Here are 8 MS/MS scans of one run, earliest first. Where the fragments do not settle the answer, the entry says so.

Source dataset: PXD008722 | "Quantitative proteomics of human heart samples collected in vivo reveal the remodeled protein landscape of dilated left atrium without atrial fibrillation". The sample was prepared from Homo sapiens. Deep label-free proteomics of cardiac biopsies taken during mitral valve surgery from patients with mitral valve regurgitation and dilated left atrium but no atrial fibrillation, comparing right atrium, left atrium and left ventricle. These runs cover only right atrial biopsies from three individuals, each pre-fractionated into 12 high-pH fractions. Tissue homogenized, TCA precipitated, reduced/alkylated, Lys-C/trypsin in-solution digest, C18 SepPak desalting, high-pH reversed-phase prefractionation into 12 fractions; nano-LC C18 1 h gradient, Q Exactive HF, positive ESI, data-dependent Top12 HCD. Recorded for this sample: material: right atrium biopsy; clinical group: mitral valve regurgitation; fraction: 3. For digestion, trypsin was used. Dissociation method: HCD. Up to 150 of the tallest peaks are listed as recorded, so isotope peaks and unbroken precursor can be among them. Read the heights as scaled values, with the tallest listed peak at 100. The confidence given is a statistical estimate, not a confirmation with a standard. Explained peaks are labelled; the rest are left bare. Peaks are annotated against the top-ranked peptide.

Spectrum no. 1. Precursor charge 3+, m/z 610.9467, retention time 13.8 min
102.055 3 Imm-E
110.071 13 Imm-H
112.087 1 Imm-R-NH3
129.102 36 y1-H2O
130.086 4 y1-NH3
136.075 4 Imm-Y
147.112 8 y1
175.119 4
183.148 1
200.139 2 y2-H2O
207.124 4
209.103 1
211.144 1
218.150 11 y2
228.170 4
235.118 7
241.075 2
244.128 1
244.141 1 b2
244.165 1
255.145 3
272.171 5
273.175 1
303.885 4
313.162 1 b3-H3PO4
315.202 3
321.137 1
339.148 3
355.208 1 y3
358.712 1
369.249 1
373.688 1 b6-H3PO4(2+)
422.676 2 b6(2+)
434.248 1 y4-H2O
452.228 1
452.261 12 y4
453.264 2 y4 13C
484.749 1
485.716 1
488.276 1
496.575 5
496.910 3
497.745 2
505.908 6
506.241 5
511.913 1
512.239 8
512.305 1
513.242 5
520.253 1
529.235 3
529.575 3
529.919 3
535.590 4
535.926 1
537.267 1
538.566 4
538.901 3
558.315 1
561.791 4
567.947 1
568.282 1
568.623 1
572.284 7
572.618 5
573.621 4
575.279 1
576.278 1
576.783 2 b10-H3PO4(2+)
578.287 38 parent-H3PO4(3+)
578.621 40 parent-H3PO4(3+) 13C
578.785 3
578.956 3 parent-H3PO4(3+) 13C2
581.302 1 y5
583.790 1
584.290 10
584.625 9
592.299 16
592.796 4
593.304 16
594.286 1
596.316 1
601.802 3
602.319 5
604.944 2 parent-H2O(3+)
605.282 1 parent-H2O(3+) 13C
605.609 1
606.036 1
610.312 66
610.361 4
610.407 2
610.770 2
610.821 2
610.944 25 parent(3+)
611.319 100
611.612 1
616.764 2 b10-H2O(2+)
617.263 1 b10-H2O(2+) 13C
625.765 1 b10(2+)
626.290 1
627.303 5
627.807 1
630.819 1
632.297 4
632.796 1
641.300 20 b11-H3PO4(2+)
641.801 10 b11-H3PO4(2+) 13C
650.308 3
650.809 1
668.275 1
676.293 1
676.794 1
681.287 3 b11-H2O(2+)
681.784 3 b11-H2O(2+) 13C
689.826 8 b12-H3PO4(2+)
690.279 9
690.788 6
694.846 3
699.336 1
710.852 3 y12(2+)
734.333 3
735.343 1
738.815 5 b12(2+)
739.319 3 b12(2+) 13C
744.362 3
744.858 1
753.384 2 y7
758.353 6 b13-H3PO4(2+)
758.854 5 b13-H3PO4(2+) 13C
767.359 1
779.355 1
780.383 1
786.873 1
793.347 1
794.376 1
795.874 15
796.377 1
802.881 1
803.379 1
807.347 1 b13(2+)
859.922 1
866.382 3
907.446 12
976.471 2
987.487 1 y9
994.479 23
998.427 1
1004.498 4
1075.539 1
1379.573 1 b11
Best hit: RSS[+79.9663]NYRAYATEPHAK (confidence 0.90); else RS[+79.9663]SNYRAYATEPHAK (confidence 0.05)
Localization is not certain.
Molecular formula: C75H116N25O27P | Share of listed intensity explained: 37% | Protein: Troponin I, cardiac muscle (TNNI3, P19429)

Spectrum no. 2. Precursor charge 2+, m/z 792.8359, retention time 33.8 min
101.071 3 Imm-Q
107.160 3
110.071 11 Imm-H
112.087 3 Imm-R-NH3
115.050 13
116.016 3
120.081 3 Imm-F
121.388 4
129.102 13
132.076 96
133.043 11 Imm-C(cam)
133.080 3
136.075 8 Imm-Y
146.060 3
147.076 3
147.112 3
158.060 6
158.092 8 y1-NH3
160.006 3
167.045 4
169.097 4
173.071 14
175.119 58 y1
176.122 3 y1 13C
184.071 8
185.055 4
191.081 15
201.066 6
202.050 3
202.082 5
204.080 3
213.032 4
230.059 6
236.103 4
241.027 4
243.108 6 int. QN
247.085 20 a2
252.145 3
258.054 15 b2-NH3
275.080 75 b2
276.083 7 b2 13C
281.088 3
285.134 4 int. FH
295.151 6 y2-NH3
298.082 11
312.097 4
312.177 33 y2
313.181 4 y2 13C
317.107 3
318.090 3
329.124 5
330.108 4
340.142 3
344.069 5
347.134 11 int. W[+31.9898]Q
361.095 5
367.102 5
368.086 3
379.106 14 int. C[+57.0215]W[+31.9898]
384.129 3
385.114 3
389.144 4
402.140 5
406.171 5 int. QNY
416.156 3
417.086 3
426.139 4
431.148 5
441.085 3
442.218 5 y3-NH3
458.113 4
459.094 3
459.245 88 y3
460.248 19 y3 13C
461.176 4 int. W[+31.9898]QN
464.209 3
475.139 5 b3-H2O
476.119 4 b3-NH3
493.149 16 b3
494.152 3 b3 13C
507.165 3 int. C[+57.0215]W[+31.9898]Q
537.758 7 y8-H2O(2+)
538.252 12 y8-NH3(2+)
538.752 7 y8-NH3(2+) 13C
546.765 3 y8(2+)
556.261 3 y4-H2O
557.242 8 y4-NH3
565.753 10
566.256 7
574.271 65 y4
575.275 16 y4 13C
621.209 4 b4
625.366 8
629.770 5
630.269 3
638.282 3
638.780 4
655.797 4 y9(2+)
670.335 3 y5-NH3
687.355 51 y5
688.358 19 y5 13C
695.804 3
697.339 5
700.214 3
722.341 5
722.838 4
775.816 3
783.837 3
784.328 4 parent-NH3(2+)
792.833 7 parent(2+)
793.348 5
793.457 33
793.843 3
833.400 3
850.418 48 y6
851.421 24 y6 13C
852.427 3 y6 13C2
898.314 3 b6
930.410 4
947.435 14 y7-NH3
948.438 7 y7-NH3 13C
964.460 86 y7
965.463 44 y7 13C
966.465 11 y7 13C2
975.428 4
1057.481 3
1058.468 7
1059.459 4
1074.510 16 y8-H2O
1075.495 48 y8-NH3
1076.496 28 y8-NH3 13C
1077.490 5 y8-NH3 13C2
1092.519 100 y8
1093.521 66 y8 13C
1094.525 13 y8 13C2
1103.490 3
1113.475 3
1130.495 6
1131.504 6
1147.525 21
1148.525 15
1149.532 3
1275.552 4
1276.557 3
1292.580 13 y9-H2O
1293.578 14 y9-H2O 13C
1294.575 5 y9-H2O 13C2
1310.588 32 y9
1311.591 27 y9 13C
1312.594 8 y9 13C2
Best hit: NC[+57.0215]W[+31.9898]QNYLDFHR (confidence 0.90)
Molecular formula: C69H93N21O21S | Share of listed intensity explained: 71% | Protein: Cytochrome c oxidase subunit 6B1 (COX6B1, P14854)

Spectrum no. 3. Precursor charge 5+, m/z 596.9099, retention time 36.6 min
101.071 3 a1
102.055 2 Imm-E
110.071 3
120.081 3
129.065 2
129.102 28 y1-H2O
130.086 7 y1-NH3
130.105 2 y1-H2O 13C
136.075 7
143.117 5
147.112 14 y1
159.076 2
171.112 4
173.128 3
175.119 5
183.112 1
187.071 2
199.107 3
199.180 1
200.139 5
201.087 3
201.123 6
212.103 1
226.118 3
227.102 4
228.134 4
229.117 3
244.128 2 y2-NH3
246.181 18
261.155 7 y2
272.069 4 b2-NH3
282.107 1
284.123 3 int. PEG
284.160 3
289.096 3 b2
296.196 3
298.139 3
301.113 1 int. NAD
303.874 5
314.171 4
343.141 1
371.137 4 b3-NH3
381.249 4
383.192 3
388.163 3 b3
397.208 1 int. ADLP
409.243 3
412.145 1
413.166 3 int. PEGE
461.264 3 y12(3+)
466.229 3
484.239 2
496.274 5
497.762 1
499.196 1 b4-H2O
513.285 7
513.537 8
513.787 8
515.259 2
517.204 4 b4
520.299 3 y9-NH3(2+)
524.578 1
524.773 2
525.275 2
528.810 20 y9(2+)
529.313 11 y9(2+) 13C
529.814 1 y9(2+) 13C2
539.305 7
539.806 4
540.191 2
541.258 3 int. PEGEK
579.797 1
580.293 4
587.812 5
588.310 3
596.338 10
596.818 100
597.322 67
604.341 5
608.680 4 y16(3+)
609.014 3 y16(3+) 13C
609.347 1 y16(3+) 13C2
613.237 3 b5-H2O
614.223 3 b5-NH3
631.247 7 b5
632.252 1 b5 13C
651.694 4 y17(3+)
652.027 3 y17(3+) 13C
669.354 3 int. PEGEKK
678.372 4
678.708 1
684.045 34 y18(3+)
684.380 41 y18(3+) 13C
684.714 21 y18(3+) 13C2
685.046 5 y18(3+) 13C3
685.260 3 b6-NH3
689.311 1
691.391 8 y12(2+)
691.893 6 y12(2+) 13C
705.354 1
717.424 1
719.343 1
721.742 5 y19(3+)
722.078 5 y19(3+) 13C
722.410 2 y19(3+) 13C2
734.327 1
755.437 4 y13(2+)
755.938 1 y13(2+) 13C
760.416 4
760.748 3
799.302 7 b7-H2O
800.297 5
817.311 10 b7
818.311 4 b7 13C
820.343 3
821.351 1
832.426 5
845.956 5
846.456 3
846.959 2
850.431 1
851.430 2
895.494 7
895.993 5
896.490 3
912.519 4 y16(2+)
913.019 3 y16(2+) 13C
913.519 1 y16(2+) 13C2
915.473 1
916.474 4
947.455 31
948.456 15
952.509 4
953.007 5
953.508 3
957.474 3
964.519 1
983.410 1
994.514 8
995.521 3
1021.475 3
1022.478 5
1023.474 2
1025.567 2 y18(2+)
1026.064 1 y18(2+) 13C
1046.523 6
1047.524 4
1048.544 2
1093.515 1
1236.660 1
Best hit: QC[+57.0215]VENADLPEGEKKPIDQRLEGIVNK isolated at M+1 (confidence 0.99)
Molecular formula: C126H211N37O44S | Share of listed intensity explained: 39% | Protein: 26S proteasome non-ATPase regulatory subunit 1 (PSMD1, Q99460)

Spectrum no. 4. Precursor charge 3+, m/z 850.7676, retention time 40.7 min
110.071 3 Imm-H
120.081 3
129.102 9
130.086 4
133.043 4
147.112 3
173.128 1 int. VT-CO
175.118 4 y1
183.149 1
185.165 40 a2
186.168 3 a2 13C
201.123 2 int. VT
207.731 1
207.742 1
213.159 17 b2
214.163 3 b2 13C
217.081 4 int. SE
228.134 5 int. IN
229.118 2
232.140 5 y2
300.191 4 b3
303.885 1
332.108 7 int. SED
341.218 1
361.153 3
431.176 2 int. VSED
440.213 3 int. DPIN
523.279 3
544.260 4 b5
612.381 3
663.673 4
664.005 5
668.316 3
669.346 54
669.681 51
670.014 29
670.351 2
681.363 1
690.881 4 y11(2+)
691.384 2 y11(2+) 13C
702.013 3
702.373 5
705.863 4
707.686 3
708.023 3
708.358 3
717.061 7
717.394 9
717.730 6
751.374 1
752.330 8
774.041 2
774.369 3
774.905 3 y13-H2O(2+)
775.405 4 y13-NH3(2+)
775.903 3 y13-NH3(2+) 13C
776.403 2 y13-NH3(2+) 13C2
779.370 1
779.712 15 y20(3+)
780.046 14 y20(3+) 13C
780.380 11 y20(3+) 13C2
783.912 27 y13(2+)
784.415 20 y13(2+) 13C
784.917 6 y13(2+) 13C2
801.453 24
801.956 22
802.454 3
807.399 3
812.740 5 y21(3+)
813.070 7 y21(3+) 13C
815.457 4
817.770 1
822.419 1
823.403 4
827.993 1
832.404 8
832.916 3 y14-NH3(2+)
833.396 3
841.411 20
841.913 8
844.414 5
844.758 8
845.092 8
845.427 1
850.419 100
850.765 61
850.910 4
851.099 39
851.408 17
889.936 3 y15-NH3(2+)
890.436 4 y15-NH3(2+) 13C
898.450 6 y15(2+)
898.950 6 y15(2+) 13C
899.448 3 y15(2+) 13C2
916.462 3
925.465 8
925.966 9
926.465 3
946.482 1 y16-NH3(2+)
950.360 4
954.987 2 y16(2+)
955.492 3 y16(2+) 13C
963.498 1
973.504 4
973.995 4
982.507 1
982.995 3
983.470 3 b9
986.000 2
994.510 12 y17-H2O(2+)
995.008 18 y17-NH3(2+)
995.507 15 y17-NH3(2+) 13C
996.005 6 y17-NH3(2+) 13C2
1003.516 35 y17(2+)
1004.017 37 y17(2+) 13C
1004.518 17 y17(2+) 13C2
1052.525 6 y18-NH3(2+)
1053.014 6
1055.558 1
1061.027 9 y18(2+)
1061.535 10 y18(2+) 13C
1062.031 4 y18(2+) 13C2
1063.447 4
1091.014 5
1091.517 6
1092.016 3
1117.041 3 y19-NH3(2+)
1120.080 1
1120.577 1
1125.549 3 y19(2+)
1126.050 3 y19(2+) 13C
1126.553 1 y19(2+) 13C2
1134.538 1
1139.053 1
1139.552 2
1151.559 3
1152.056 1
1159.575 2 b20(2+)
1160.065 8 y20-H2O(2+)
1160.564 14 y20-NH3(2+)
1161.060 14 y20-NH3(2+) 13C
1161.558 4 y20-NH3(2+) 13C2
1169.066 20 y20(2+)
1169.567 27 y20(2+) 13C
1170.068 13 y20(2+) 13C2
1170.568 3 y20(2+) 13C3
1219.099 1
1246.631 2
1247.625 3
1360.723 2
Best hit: LVSEDPINDGEWHRVTALREGR isolated at M+1 (confidence 0.90)
Molecular formula: C109H173N35O36 | Share of listed intensity explained: 45% | Protein: Basement membrane-specific heparan sulfate proteoglycan core protein (HSPG2, P98160)

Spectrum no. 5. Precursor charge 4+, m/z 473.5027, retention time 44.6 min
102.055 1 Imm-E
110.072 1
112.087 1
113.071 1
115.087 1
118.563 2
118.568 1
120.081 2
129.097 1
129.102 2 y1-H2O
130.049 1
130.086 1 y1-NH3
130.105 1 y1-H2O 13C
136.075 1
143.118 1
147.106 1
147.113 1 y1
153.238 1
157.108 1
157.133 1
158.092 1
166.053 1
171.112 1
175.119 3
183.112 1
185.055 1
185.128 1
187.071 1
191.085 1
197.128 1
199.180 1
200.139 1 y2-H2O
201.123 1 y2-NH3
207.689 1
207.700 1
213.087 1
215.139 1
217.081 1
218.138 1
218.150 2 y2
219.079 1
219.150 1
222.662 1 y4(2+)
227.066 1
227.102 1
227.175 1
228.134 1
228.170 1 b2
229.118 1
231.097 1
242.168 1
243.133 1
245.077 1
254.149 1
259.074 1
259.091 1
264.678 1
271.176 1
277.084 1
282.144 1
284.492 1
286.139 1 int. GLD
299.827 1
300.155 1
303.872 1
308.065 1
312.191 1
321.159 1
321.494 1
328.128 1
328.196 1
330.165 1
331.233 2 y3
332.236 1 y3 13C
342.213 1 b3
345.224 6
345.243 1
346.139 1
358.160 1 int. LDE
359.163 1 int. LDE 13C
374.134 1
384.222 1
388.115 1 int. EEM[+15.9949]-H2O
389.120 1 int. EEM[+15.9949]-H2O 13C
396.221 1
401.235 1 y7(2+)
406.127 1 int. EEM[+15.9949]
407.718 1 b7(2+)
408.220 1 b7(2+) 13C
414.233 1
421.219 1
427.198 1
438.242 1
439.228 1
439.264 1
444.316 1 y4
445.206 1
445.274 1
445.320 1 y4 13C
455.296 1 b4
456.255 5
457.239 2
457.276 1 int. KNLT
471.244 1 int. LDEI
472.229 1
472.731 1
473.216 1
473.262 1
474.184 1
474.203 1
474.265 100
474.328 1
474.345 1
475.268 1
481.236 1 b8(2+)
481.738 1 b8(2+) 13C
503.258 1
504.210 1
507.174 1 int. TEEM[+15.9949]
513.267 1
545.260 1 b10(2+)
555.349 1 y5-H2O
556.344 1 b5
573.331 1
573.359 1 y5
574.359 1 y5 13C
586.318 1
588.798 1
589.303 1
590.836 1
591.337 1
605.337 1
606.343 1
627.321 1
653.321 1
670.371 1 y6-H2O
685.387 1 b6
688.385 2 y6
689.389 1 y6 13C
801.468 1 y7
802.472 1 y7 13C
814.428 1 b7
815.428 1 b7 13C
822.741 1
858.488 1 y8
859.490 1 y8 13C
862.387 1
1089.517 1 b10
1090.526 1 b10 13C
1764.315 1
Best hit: VKNLTEEM[+15.9949]AGLDEIIAK isolated at M+1 (confidence 0.99)
Molecular formula: C81H140N20O29S | Share of listed intensity explained: 13%

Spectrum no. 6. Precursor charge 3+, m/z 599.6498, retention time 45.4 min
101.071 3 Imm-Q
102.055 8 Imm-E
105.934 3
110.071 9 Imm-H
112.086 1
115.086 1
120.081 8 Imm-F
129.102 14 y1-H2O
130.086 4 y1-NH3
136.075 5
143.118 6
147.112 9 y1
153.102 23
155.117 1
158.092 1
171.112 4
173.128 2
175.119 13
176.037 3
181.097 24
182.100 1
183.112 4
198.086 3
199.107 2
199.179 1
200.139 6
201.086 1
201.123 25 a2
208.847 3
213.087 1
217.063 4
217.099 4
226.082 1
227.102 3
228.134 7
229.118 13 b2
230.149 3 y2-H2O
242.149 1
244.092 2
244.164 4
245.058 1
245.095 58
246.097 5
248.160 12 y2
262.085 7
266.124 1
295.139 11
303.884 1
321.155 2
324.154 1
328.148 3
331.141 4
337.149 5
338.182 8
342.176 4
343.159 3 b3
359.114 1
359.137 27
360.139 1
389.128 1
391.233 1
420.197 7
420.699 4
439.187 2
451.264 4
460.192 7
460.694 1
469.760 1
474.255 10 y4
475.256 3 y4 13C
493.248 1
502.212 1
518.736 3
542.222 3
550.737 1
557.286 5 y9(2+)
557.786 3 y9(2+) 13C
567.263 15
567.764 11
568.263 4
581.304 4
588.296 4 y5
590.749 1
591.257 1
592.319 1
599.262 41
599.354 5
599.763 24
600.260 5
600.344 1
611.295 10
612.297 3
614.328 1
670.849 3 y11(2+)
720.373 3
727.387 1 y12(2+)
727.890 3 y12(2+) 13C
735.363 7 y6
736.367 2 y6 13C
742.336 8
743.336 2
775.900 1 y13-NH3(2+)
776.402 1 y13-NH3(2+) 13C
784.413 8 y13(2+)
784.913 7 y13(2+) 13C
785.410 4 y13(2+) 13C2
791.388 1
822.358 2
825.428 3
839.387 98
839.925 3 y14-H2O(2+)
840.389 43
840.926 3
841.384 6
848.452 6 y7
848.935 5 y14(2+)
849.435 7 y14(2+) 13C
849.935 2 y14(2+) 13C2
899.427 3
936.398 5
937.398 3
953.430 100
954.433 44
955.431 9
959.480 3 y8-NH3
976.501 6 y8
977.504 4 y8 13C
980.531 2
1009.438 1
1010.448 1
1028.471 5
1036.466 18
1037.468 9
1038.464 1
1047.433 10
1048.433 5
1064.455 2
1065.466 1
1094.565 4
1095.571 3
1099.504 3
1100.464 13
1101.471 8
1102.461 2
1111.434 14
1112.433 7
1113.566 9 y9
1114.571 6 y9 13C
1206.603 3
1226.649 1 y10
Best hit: VENLNIHQIFNPETK isolated at M+1 (confidence 0.99)
Molecular formula: C80H126N22O25 | Share of listed intensity explained: 20% | Protein: Microtubule-actin cross-linking factor 1, isoforms 1/2/3/4/5 (MACF1, Q9UPN3)

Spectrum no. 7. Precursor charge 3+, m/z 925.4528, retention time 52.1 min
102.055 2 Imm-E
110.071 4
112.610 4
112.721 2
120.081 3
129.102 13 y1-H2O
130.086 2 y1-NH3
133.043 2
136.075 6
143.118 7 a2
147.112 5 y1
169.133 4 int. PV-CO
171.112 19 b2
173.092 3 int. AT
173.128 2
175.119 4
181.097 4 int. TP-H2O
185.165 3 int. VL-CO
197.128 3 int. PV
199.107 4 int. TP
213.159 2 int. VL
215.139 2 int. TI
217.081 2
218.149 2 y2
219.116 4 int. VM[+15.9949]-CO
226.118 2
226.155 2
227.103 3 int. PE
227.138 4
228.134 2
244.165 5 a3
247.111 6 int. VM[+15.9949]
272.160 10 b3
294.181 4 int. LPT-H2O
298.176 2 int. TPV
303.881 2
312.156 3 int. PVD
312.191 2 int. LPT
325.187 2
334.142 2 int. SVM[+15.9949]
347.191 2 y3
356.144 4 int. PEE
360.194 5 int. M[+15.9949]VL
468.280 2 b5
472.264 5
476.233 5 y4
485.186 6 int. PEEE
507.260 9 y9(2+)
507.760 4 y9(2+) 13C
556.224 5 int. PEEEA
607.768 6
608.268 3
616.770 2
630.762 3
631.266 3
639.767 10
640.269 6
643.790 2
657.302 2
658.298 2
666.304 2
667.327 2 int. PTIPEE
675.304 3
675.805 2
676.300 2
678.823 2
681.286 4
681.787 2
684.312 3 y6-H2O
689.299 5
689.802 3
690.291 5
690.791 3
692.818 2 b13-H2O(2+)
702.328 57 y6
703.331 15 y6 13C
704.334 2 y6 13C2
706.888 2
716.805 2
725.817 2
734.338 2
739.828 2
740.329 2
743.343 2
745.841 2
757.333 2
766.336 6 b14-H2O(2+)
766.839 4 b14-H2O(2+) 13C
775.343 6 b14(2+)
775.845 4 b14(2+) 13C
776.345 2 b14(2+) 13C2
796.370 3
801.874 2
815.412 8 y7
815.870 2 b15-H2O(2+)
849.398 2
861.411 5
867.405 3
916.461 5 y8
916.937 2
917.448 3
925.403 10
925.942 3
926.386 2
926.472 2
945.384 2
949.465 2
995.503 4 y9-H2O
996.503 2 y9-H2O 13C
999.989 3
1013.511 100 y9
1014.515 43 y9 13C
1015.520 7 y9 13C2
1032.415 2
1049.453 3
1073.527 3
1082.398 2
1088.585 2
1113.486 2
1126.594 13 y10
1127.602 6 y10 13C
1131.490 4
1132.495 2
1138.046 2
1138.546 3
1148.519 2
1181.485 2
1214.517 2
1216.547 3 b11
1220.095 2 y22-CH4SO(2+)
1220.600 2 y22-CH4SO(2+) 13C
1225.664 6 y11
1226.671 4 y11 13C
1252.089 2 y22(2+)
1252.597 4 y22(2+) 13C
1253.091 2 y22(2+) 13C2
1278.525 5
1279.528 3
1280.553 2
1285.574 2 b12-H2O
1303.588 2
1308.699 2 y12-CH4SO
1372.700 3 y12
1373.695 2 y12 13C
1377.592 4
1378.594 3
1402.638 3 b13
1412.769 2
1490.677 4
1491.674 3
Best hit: VATPVDW[+31.9898]KDGDSVM[+15.9949]VLPTIPEEEAK (confidence 0.80)

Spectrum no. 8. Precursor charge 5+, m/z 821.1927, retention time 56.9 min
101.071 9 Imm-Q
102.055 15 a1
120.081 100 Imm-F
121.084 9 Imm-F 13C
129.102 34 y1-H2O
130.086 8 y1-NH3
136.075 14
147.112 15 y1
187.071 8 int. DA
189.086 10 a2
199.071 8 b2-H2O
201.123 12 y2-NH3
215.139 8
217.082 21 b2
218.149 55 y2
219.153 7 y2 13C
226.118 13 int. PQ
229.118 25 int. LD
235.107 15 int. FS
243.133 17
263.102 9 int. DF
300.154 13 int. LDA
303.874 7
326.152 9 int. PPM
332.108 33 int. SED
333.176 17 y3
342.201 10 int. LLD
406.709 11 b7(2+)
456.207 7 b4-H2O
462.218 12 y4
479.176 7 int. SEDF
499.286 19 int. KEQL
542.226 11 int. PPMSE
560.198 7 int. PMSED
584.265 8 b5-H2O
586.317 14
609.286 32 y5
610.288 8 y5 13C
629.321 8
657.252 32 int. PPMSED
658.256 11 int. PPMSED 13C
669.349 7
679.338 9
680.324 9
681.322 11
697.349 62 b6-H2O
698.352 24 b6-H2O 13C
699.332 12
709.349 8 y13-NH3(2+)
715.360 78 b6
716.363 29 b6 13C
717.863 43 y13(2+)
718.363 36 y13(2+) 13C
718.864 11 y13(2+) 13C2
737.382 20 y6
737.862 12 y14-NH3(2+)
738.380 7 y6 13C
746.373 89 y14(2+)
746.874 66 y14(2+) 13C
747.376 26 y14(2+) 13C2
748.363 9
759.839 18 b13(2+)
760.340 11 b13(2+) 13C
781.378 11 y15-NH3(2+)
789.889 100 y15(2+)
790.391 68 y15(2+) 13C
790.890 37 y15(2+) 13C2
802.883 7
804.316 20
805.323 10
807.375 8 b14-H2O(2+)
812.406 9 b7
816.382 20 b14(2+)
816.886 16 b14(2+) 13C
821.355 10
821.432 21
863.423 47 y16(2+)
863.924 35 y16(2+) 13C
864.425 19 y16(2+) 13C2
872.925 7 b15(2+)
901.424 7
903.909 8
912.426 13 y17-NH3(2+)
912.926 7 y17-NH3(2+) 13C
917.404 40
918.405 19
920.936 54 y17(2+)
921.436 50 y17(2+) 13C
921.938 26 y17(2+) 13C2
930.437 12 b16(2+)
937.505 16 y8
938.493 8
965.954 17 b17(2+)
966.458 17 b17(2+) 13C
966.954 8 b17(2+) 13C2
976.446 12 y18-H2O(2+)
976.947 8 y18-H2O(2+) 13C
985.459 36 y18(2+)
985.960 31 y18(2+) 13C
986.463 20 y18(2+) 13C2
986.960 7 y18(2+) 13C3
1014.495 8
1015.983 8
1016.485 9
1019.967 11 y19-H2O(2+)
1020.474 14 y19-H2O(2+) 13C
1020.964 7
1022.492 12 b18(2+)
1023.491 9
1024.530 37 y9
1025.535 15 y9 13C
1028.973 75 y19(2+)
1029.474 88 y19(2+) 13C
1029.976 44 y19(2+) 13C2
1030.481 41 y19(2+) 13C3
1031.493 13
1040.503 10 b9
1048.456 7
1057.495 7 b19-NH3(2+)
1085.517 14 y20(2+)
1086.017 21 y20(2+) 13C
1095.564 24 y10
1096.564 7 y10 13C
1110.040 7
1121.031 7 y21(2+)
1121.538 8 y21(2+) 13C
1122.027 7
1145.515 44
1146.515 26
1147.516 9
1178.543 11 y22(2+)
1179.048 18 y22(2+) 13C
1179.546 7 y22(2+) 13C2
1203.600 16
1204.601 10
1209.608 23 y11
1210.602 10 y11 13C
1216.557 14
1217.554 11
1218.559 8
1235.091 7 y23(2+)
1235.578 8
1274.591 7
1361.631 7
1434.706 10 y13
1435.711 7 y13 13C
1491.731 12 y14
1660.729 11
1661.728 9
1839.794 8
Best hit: ESKEQLPPMSEDFLLDALSEDFSGPQNASSLKFEDAK isolated at M+2 (confidence 0.99)
Molecular formula: C179H275N43O65S | Share of listed intensity explained: 82% | Protein: Calpastatin (CAST, P20810)